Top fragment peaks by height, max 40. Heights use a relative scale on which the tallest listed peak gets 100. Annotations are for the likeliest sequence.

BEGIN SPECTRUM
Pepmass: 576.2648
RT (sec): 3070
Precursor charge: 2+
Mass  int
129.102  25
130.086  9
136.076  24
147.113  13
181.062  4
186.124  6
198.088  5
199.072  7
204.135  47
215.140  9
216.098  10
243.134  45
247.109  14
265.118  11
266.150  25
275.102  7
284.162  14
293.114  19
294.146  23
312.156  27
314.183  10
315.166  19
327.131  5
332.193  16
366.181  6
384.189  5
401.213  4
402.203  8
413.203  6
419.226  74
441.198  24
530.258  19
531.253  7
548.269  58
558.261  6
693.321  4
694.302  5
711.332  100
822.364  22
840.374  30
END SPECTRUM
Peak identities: [(129.102, "y1-H2O"), (130.086, "y1-NH3"), (136.076, "imm Y"), (147.113, "y1"), (181.062, "b2-H2O"), (186.124, "y2-H2O"), (198.088, "internal SQ-H2O"), (199.072, "b2"), (204.135, "y2"), (215.140, "internal LE-CO"), (216.098, "internal SQ"), (243.134, "internal LE"), (265.118, "internal EY-CO"), (275.102, "internal EY-H2O"), (284.162, "a3"), (293.114, "internal EY"), (294.146, "b3-H2O"), (312.156, "b3"), (314.183, "y3-H2O"), (315.166, "y3-NH3"), (332.193, "y3"), (401.213, "y4-H2O"), (402.203, "y4-NH3"), (413.203, "a4"), (419.226, "y4"), (441.198, "b4"), (530.258, "y5-H2O"), (548.269, "y5"), (693.321, "y6-H2O"), (694.302, "y6-NH3"), (711.332, "y6"), (822.364, "y7-H2O"), (840.374, "y7")]
Proposed peptide: (pyro)-QSLEYESQGK (very strong, 99%)
Modifications: cyclisation to pyroglutamate on the N-terminus
Mass error: +0.7 ppm
Share of listed intensity explained: 91%
Bond coverage: 8 of 9
Order not fixed by the main ion series: Q1-S2

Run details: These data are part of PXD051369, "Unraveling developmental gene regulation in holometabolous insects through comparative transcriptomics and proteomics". Sample species: Bombyx mori. Experimental condition: material: whole animal; time: egg, freshly laid (white); stage: egg. Digestion of the proteins employed trypsin. Spectra from Orbitrap Exploris 480, fragmentation method HCD.